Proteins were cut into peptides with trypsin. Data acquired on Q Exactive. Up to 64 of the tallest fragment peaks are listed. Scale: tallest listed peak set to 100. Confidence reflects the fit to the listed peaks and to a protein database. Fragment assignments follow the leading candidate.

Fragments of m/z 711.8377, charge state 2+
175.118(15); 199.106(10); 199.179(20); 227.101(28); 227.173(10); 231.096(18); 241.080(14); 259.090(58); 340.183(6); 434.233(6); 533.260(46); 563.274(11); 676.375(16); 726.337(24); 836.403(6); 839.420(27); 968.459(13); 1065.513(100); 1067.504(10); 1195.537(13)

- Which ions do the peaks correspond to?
  175.12 y1 +R, 434.23 y4 +SAT, 563.27 y5 +E, 726.34 y6 +Y, 839.42 y7 +L, 968.46 y8 +E, 1065.51 y9 +P, 533.26 y9++, 259.09 b2 +EE, 241.08 b2-H2O, 231.10 a2, 199.11 internal PE-CO, 227.10 internal PE, 340.18 internal PEL

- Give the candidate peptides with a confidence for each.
  EEVPELYESATR
Est. probability: 90%

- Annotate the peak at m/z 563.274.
  The m/z 563.274 peak is y5, meaning the last 5 residues (ESATR), charge 1+.

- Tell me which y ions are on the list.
  y1, y4, y5, y6, y7, y8 and y9.